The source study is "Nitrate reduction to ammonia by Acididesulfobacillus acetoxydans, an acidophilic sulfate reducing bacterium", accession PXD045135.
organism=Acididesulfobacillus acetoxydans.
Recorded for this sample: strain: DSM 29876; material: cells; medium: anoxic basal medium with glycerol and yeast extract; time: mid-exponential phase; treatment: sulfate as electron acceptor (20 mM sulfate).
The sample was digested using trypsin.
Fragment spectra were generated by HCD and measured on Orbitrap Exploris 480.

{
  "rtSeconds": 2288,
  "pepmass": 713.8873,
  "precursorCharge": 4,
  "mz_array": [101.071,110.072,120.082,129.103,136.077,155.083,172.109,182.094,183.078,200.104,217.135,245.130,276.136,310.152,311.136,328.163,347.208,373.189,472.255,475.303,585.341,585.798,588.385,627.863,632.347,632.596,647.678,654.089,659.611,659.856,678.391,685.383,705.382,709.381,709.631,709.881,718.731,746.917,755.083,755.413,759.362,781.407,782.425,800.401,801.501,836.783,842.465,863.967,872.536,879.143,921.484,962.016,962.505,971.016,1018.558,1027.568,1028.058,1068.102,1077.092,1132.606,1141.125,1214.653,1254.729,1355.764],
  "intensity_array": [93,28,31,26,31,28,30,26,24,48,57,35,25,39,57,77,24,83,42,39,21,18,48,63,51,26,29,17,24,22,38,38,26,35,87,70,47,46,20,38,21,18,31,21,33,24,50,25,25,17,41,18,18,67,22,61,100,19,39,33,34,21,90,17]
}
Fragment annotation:
| m/z | ion |
|---|---|
| 347.21 | y3 |
| 475.30 | y4 |
| 588.39 | y5 |
| 801.50 | y7 |
| 872.54 | y8 |
| 1254.73 | y12 |
| 627.86 | y12 2+ |
| 1355.76 | y13 |
| 678.39 | y13 2+ |
| 746.92 | y14 2+ |
| 782.43 | y15 2+ |
| 863.97 | y16 2+ |
| 921.48 | y17 2+ |
| 971.02 | y18 2+ |
| 647.68 | y18 3+ |
| 1027.57 | y19 2+ |
| 685.38 | y19 3+ |
| 1077.09 | y20 2+ |
| 1141.13 | y21 2+ |
| 1214.65 | y22 2+ |
| 842.47 | y23 3+ |
| 200.10 | b2 |
| 328.16 | b3 |
| 962.02 | y18-H2O 2+ |
| 962.51 | y18-NH3 2+ |
| 1018.56 | y19-H2O 2+ |
| 1068.10 | y20-H2O 2+ |
| 1132.61 | y21-NH3 2+ |
| 182.09 | b2-H2O |
| 183.08 | b2-NH3 |
| 310.15 | b3-H2O |
| 311.14 | b3-NH3 |
| 781.41 | b7-H2O |
| 101.07 | a1 |
| 172.11 | a2 |
| 709.38 | prec-H2O 4+ |
| 709.63 | prec-NH3 4+ |
| 217.14 | internal PF-CO |
| 245.13 | internal PF |
| 276.14 | internal FQ |
| 373.19 | internal QPF |
| 472.26 | internal PFQV |
| 585.34 | internal PFQVI |
| 110.07 | immonium H |
| 120.08 | immonium F |
| 136.08 | immonium Y |
| 709.88 | prec-NH3 4+ M+1 |
Leading candidate: QAQPFQVIVDYAHTPDGLANVLKTAR 99%
Calculated monoisotopic mass: 2851.4981 Da
Mass error: +7.7 ppm
Matched intensity: 79%
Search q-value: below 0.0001
Protein's organism: Acididesulfobacillus acetoxydans
Residues whose order the peaks leave open: Q1-A2, P15-L18, N20-V21, T24-R26